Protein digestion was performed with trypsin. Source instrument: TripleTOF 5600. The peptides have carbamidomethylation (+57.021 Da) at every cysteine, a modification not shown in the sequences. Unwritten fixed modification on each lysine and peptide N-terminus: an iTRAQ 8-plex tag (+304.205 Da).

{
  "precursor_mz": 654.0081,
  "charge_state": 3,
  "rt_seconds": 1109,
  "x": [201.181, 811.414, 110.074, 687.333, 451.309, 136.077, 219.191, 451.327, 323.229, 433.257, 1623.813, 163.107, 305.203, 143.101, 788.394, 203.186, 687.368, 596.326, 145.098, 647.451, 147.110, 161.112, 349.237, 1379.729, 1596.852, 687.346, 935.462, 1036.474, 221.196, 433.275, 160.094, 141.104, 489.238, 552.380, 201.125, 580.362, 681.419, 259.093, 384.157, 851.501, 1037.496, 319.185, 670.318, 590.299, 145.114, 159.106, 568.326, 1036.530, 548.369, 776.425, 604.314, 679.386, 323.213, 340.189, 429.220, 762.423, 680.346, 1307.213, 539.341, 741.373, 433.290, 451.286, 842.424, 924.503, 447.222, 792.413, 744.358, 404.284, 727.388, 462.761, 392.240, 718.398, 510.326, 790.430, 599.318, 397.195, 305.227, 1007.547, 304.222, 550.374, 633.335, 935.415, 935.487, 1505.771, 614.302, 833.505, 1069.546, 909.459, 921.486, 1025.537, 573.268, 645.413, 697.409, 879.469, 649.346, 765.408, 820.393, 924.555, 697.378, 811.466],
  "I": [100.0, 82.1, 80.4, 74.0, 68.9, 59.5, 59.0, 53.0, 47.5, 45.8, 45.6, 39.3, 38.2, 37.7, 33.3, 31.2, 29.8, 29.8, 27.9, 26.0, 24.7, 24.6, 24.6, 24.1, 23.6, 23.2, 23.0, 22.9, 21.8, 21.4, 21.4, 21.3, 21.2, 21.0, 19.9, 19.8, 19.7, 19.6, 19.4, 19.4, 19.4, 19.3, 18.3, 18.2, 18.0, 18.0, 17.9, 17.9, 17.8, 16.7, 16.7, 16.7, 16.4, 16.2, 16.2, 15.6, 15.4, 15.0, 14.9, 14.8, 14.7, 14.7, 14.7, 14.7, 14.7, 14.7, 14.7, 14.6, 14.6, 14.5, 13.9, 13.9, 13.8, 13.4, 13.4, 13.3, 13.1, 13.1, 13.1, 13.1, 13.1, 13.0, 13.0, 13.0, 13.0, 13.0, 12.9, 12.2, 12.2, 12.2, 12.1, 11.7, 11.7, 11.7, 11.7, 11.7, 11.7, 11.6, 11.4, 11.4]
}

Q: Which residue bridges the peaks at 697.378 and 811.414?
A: The match is asparagine (N): gap 114.036, residue mass 114.043.

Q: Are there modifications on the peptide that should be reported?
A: No, nothing to report.

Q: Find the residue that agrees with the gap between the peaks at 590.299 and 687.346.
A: The step is 97.047; proline (P) has residue mass 97.053 and matches it.

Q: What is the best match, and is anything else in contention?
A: QYTNITFTPTQADR, 90%

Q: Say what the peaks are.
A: Imm-Y at 136.077, b1 at 433.275, y4 at 489.238, a2 at 568.326, y5-NH3 at 573.268, y5 at 590.299, b2 at 596.326, y6-NH3 at 670.318, b3-NH3 at 680.346, y6 at 687.346, b3 at 697.378, y7 at 788.394, b4 at 811.414, b5 at 924.503, y8 at 935.462, b6-H2O at 1007.547, b6 at 1025.537